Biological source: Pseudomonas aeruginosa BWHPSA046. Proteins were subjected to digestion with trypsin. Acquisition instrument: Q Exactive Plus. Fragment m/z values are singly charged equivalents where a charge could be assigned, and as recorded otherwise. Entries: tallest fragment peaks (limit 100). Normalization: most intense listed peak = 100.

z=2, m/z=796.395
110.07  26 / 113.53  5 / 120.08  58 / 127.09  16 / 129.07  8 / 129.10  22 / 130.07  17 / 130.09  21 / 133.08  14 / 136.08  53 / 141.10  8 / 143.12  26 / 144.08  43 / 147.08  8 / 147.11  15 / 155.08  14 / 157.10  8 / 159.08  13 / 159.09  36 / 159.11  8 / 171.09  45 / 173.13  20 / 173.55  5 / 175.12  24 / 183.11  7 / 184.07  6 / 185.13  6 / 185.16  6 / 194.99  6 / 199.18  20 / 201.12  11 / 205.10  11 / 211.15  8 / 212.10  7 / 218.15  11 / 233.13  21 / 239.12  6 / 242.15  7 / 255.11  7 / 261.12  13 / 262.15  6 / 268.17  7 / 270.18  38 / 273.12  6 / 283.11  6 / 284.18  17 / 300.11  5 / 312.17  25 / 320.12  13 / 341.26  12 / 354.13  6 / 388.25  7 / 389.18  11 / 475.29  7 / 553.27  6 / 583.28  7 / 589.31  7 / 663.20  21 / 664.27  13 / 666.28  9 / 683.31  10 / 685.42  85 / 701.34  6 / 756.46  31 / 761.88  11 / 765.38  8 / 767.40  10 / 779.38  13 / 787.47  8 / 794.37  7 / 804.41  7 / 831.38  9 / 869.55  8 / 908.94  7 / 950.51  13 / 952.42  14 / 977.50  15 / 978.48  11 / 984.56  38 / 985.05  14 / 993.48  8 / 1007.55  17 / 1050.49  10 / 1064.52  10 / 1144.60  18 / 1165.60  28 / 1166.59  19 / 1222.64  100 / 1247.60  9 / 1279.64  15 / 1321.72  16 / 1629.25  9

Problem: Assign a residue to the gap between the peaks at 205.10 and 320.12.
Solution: It works out to 115.02, which fits aspartate (D) (residue mass 115.03).

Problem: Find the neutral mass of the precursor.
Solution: M = (m/z − 1.00728) × 2 = 1590.775 Da.

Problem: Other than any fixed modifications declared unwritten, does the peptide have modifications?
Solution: Yes. Modification entry: carbamidomethylation on C6.

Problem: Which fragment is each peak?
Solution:
y7	685.42
Imm-F	120.08
y10	984.56
y8	756.46
y1-H2O	129.10
y1-NH3	130.09
y11	1144.60
y1	147.11
b3	320.12
b2	205.10
y2-NH3	201.12
y2	218.15
y9	869.55
y4	388.25
y5	475.29
internal GLA	242.15

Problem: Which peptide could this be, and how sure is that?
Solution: FGDGAC[Carbamidomethyl]DLAPLSGLAK
Estimated confidence: firm, 99%
Competing matches: nothing close

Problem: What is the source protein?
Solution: NH(3)-dependent NAD(+) synthetase (nadE, Q9HUP3), residues 181 to 196.

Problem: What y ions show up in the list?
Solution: y1, y2, y4, y5, y7, y8, y9, y10 and y11.

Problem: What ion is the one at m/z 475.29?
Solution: m/z: 475.29 | Ion: y5 | Description: the last 5 residues (SGLAK), charge 1+

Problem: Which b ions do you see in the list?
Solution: b2 and b3.